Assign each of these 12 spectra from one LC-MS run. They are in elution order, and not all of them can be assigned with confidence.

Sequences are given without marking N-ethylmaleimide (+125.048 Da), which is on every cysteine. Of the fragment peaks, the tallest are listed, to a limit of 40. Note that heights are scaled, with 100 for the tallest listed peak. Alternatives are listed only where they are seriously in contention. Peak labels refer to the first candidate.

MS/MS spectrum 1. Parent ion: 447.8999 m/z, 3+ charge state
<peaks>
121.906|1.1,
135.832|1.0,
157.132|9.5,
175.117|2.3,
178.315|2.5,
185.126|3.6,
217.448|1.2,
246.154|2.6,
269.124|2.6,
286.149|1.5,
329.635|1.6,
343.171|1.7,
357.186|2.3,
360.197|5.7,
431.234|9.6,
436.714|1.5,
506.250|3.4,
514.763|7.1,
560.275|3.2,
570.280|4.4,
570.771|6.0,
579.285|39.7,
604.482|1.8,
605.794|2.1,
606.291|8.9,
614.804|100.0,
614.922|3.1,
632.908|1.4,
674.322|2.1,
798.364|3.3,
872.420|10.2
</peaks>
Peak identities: 157.132 -> a2+; 175.117 -> y1+; 185.126 -> b2+; 246.154 -> y2+; 286.149 -> internal ER; 343.171 -> y3-NH3+; 357.186 -> internal AER; 360.197 -> y3+; 431.234 -> y4+; 436.714 -> y8++; 506.250 -> y9-NH3++; 514.763 -> y9++; 560.275 -> y5+; 570.280 -> y10-H2O++; 570.771 -> y10-NH3++; 579.285 -> y10++; 605.794 -> y11-H2O++; 606.291 -> y11-NH3++; 614.804 -> y11++; 674.322 -> y6+; 872.420 -> y8+
Peptide matches:
* LAERPTNEANAR (prob. 0.99)
Theoretical neutral mass: 1340.6797 Da
Observed mass: 1340.678 Da

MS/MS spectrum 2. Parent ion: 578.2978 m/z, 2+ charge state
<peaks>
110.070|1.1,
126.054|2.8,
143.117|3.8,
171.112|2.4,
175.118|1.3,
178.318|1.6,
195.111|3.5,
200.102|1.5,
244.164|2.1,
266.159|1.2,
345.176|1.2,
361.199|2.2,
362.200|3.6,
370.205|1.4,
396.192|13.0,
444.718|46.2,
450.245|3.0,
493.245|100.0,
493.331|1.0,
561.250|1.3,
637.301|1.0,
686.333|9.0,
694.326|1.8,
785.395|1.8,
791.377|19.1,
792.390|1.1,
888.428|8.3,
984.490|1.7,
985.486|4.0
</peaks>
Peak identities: 143.117 -> a2+; 171.112 -> b2+; 175.118 -> y1+; 195.111 -> internal PP; 396.192 -> y9++; 444.718 -> y10++; 493.245 -> y11++; 637.301 -> y7+; 694.326 -> y8+; 791.377 -> y9+; 888.428 -> y10+; 985.486 -> y11+
Peptide matches:
* AVPPPGGGYGGAR (prob. 0.99)
Theoretical neutral mass: 1154.5833 Da
Observed mass: 1154.581 Da

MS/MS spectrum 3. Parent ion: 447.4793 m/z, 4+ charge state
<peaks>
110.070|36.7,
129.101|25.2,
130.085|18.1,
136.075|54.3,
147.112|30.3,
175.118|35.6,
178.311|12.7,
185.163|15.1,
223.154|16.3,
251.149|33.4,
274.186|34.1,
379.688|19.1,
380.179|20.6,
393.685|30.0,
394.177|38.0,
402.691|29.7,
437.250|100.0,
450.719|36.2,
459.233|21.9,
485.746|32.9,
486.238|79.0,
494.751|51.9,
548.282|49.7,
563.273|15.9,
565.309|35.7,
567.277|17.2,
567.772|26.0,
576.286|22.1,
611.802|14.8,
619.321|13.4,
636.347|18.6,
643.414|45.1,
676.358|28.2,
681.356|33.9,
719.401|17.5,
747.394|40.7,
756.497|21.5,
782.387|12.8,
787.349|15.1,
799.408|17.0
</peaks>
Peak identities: 110.070 -> imm. H; 136.075 -> imm. Y; 175.118 -> y1+; 223.154 -> internal LH-CO; 251.149 -> internal LH; 274.186 -> y2+; 393.685 -> b8-H2O++; 394.177 -> b8-NH3++; 402.691 -> b8++; 437.250 -> y3+; 450.719 -> b9-NH3++; 459.233 -> b9++; 485.746 -> b10-H2O++; 486.238 -> b10-NH3++; 494.751 -> b10++; 548.282 -> y4-NH3+; 565.309 -> y4+; 567.277 -> b11-H2O++; 567.772 -> b11-NH3++; 576.286 -> b11++; 611.802 -> b12++; 619.321 -> y5-NH3+; 636.347 -> y5+; 782.387 -> y6-NH3+; 787.349 -> b8-NH3+; 799.408 -> y6+
Peptide matches:
* QLHSSGGHLAYAQYVR (prob. 0.99)
Theoretical neutral mass: 1785.8911 Da
Observed mass: 1785.888 Da

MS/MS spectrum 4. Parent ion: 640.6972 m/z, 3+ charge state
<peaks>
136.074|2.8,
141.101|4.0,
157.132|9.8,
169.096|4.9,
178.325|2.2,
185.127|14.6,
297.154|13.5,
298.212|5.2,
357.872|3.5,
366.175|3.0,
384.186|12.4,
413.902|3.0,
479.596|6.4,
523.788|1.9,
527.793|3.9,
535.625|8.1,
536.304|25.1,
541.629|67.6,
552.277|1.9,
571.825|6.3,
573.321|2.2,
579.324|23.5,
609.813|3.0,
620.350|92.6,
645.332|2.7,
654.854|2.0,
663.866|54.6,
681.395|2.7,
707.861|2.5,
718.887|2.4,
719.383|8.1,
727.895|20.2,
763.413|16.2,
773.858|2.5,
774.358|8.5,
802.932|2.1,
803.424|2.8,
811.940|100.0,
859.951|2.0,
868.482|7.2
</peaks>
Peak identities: 141.101 -> internal PA-CO; 157.132 -> a2+; 169.096 -> internal PA; 185.127 -> b2+; 297.154 -> internal PAQ; 298.212 -> b3+; 384.186 -> internal PAQS; 527.793 -> y10-NH3++; 536.304 -> y10++; 541.629 -> y16+++; 552.277 -> internal PAQSPA; 571.825 -> y11++; 579.324 -> y17+++; 620.350 -> y12++; 663.866 -> y13++; 681.395 -> b7+; 718.887 -> y14-H2O++; 719.383 -> y14-NH3++; 727.895 -> y14++; 763.413 -> y15++; 802.932 -> y16-H2O++; 803.424 -> y16-NH3++; 811.940 -> y16++; 868.482 -> y17++
Peptide matches:
* ALLPAQSPAPPAPSPRPPR (prob. 0.65)
* ALIPAQSPAPPAPSPRPPR (prob. 0.20)
The sequence fits with Ile and with Leu.
Observed mass: 1919.070 Da

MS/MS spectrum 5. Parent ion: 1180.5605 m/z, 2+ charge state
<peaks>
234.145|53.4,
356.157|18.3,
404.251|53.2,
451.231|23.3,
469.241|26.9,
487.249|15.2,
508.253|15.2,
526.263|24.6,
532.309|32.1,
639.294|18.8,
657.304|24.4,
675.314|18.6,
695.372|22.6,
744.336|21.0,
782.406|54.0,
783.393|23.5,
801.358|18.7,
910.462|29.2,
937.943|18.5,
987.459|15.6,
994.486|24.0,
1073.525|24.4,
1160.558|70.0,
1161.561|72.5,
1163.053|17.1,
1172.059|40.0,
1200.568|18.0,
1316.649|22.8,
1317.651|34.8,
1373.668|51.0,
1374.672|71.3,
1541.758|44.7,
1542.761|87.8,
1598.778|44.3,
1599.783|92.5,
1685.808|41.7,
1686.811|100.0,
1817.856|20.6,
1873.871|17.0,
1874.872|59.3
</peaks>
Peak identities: 234.145 -> y2+; 356.157 -> b5-H2O+; 404.251 -> y4+; 469.241 -> b6-H2O+; 487.249 -> b6+; 526.263 -> b7-H2O+; 532.309 -> y5+; 657.304 -> b8-H2O+; 675.314 -> b8+; 695.372 -> y6+; 744.336 -> b9-H2O+; 782.406 -> y7+; 801.358 -> b10-H2O+; 910.462 -> y8+; 987.459 -> b12+; 1073.525 -> y9+; 1160.558 -> y10+; 1161.561 -> y10+ isotope; 1172.059 -> prec-NH3++; 1200.568 -> b15+; 1316.649 -> y12+; 1317.651 -> y12+ isotope; 1373.668 -> y13+; 1374.672 -> y13+ isotope; 1541.758 -> y15+; 1598.778 -> y16+; 1685.808 -> y17+; 1873.871 -> y19+
Peptide matches:
* AGGSTLGMSGPAGGVSYQSYQGISK (prob. 0.99)
Theoretical neutral mass: 2359.1114 Da
Observed mass: 2359.106 Da

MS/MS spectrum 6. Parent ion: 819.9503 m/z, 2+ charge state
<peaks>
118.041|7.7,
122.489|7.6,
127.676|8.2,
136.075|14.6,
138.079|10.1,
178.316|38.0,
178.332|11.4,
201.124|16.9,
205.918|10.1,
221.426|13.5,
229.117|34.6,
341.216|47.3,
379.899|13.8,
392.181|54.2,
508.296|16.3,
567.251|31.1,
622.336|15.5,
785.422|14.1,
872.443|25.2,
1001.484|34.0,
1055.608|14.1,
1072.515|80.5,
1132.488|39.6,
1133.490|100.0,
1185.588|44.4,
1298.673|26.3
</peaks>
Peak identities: 136.075 -> imm. Y; 341.216 -> b3+; 508.296 -> y4+; 622.336 -> y5+; 872.443 -> y7+; 1001.484 -> y8+; 1072.515 -> y9+; 1185.588 -> y10+; 1298.673 -> y11+
Peptide matches:
* IVQLLAESYNPHVR (prob. 0.99)
Theoretical neutral mass: 1637.8889 Da
Observed mass: 1637.886 Da

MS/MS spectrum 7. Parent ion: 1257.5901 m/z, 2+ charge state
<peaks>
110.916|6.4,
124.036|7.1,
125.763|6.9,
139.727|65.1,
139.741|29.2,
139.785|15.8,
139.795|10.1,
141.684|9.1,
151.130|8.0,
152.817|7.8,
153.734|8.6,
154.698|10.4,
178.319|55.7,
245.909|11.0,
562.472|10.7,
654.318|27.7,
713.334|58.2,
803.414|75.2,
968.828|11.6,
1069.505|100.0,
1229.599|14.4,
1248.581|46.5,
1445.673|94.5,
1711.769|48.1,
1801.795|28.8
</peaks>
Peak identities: 713.334 -> b6+; 803.414 -> y8+; 1069.505 -> b10+; 1248.581 -> prec-H2O++; 1445.673 -> y16+; 1711.769 -> b18+
Peptide matches:
* ASWRPDLGADGGAGVGEDWASGLGGR (prob. 0.60)
* something else (prob. 0.40)
Observed mass: 2513.166 Da

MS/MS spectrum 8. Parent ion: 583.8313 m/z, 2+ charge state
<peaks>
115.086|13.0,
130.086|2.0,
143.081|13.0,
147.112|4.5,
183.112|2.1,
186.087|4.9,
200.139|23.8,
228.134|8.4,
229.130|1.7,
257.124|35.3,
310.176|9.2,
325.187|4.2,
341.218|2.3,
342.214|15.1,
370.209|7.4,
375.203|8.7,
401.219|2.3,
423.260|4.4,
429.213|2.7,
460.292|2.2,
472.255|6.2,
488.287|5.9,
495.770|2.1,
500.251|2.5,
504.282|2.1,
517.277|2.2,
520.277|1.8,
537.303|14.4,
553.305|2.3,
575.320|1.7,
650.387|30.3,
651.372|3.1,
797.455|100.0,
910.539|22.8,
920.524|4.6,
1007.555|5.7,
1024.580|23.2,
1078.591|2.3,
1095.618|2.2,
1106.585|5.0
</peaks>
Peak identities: 115.086 -> a2+; 130.086 -> y1-NH3+; 143.081 -> b2+; 147.112 -> y1+; 186.087 -> internal AN; 200.139 -> internal NI-CO; 228.134 -> internal NI; 229.130 -> a3+; 257.124 -> b3+; 310.176 -> y2+; 341.218 -> internal INL; 342.214 -> a4+; 370.209 -> b4+; 375.203 -> internal NIF; 423.260 -> y3+; 488.287 -> internal NIFI; 500.251 -> b5-NH3+; 504.282 -> y8-NH3++; 517.277 -> b5+; 520.277 -> y4-NH3+; 537.303 -> y4+; 575.320 -> prec-NH3++; 650.387 -> y5+; 797.455 -> y6+; 910.539 -> y7+; 1007.555 -> y8-NH3+; 1024.580 -> y8+; 1078.591 -> y9-NH3+; 1095.618 -> y9+
Peptide matches:
* AANIFINLYK (prob. 0.99)
Theoretical neutral mass: 1165.6495 Da
Observed mass: 1165.648 Da

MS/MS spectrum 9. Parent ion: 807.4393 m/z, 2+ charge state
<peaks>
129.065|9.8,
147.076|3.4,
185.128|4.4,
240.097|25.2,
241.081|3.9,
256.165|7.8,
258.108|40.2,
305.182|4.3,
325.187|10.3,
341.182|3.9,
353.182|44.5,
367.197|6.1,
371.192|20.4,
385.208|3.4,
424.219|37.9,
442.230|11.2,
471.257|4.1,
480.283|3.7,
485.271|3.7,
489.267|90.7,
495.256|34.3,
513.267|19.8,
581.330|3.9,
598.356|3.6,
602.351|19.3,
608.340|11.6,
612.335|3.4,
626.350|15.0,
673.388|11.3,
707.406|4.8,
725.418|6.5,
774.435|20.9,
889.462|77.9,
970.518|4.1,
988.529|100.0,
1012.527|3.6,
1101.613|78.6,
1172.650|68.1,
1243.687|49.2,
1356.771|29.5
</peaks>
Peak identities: 185.128 -> internal LA; 240.097 -> b2-H2O+; 241.081 -> b2-NH3+; 256.165 -> internal LAA; 258.108 -> b2+; 305.182 -> y3+; 353.182 -> b3-H2O+; 371.192 -> b3+; 385.208 -> internal LPSS; 424.219 -> b4-H2O+; 442.230 -> b4+; 471.257 -> y5-H2O+; 485.271 -> a5+; 489.267 -> y5+; 495.256 -> b5-H2O+; 513.267 -> b5+; 598.356 -> a6+; 602.351 -> y6+; 608.340 -> b6-H2O+; 626.350 -> b6+; 673.388 -> y7+; 707.406 -> b7-H2O+; 725.418 -> b7+; 774.435 -> y8+; 889.462 -> y9+; 970.518 -> y10-H2O+; 988.529 -> y10+; 1012.527 -> b10+; 1101.613 -> y11+; 1172.650 -> y12+; 1243.687 -> y13+; 1356.771 -> y14+
Peptide matches:
* EQLAALVDTALPSSAK (prob. 0.99)
Theoretical neutral mass: 1612.8672 Da
Observed mass: 1612.864 Da

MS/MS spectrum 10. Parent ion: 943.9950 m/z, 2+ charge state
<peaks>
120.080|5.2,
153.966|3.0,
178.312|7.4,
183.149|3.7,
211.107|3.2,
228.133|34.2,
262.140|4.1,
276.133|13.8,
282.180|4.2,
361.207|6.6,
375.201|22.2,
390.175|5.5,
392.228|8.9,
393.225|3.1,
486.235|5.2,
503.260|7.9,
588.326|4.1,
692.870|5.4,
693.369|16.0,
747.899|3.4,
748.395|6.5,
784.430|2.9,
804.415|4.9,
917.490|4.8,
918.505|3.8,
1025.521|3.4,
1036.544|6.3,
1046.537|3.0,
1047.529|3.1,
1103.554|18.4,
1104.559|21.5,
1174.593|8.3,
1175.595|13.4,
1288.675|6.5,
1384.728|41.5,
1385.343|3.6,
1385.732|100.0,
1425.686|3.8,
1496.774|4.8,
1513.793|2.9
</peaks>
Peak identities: 120.080 -> imm. F; 211.107 -> b2-NH3+; 228.133 -> b2+; 262.140 -> y2+; 276.133 -> internal FQ; 282.180 -> internal PLA; 361.207 -> y3+; 375.201 -> b3+; 390.175 -> internal NFQ; 486.235 -> b4-NH3+; 503.260 -> b4+; 588.326 -> y5+; 692.870 -> y13++; 747.899 -> y14-H2O++; 784.430 -> b7+; 804.415 -> y7+; 917.490 -> y8+; 1046.537 -> y9+; 1103.554 -> y10+; 1104.559 -> y10+ isotope; 1174.593 -> y11+; 1384.728 -> y13+
Peptide matches:
* LNFQPLAGELTDQVVDK (prob. 0.99)
Theoretical neutral mass: 1885.9785 Da
Observed mass: 1885.975 Da

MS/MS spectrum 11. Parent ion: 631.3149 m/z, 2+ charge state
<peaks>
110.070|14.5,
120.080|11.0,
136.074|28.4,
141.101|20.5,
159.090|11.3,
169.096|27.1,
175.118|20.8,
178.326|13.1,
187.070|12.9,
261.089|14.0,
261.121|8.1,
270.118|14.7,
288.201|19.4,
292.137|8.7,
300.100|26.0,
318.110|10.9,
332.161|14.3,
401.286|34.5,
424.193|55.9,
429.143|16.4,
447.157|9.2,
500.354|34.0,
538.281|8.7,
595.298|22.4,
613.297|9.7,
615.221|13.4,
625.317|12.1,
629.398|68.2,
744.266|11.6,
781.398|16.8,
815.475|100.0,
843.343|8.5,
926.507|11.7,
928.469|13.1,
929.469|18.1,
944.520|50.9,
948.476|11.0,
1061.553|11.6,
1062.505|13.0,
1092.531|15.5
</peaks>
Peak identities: 159.090 -> imm. W; 175.118 -> y1+; 187.070 -> b2+; 261.089 -> internal ME; 288.201 -> y2+; 300.100 -> b3-H2O+; 318.110 -> b3+; 401.286 -> y3+; 429.143 -> b4-H2O+; 447.157 -> b4+; 500.354 -> y4+; 538.281 -> y8++; 615.221 -> b5-H2O+; 629.398 -> y5+; 744.266 -> b6-H2O+; 815.475 -> y6+; 843.343 -> b7-H2O+; 926.507 -> y7-H2O+; 944.520 -> y7+
Peptide matches:
* EGMEWEVLLR (prob. 0.99)
Theoretical neutral mass: 1260.6173 Da
Observed mass: 1260.615 Da

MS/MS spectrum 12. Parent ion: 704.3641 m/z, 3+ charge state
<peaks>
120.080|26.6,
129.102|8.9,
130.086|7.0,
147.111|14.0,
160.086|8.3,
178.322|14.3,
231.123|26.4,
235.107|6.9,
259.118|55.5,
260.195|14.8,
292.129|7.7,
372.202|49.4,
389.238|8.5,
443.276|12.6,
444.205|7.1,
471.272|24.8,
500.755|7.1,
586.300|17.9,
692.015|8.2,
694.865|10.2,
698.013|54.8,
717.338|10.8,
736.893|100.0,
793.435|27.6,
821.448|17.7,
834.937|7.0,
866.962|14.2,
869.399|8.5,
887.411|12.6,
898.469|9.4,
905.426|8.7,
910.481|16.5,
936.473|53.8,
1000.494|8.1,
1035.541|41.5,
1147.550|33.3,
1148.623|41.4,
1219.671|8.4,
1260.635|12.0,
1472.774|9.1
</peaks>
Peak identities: 120.080 -> imm. F; 129.102 -> y1-H2O+; 130.086 -> y1-NH3+; 147.111 -> y1+; 292.129 -> b3+; 736.893 -> y14++; 793.435 -> y15++; 866.962 -> y16++; 910.481 -> y17++; 1472.774 -> y14+
Peptide matches:
* SGFSFLPTTEGLVLHGGYTK (prob. 0.90)
Theoretical neutral mass: 2110.0735 Da
Observed mass: 2110.070 Da

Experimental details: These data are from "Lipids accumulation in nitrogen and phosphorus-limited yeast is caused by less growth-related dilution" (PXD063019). Species in the dataset: Yarrowia lipolytica and Rhodotorula toruloides. Experimental condition: strain: IFO0880; material: cells; method: label-free data-dependent acquisition, Orbitrap Fusion Lumos. Protease used: trypsin. Fragmentation method: HCD.